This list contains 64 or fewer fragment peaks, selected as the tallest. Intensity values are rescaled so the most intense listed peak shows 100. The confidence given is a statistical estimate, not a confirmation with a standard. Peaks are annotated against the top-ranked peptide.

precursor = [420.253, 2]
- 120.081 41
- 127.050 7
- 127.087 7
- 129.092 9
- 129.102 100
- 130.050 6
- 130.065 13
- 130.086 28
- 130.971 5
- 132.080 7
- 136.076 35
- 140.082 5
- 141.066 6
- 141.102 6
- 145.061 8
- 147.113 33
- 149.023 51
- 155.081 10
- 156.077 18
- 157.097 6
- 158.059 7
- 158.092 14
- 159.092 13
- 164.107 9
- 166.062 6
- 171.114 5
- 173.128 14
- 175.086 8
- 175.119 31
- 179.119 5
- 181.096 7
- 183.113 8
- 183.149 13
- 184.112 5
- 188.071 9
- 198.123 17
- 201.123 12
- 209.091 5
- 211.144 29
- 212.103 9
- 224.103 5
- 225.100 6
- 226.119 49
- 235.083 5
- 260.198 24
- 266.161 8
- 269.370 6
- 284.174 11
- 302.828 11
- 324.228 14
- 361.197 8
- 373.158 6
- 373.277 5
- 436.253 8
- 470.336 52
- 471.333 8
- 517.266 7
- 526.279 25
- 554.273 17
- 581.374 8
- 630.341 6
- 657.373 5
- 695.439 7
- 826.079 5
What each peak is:
127.05  b2-H2O
129.10  y1-H2O
130.09  y1-NH3
145.06  b2
147.11  y1
224.10  b3-H2O
260.20  y2
373.28  y3
470.34  y4
581.37  y5-NH3
695.44  y6
Potential peptides:
#1 GSPQPLLK: confident
Modified residues: none
Theoretical neutral mass: 838.4913 Da
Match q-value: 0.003
Specificity: one end was not made by the enzyme
Stretches of unproven order: G1-S2, P3-Q4

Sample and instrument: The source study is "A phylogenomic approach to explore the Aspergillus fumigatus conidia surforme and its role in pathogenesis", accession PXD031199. Conditions of this sample: material: conidial surface peptides (trypsin shaving); medium: potato dextrose agar. Protein digestion was performed with trypsin. The instrument was Q Exactive HF.